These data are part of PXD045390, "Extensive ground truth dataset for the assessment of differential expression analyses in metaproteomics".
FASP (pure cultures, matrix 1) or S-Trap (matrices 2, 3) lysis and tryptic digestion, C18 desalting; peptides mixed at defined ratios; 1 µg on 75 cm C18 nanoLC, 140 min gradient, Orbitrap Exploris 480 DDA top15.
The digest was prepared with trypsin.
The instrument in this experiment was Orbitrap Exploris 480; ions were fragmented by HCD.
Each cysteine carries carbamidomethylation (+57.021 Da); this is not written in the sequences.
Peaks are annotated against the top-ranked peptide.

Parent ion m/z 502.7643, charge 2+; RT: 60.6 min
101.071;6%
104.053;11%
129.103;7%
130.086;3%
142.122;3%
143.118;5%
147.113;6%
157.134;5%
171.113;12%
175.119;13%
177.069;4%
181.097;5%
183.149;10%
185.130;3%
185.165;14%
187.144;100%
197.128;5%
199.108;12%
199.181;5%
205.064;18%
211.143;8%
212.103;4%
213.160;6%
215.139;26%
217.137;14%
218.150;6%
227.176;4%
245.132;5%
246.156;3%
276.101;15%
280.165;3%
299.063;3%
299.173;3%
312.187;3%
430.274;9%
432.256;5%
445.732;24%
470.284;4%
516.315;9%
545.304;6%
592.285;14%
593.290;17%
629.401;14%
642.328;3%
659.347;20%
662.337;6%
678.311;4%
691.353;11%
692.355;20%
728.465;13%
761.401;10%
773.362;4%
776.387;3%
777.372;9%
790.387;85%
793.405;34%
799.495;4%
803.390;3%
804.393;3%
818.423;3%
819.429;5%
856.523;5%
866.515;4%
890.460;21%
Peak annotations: 104.05 = M immonium, 175.12 = y1, 187.14 = a2, 197.13 = b2-H2O, 215.14 = b2, 246.16 = y2, 430.27 = y4, 545.30 = y5, 659.35 = y6, 773.36 = y7-NH3, 790.39 = y7
Interpretation: TIMNDALAR (confidence 99%)
Calculated monoisotopic mass: 1003.5121 Da; Error: +2.0 ppm; Explained intensity: 39%; Bond coverage: 6 of 8; Precursor neutral mass: 1003.514 Da; Stretches of unproven order: T1-I2, A6-L7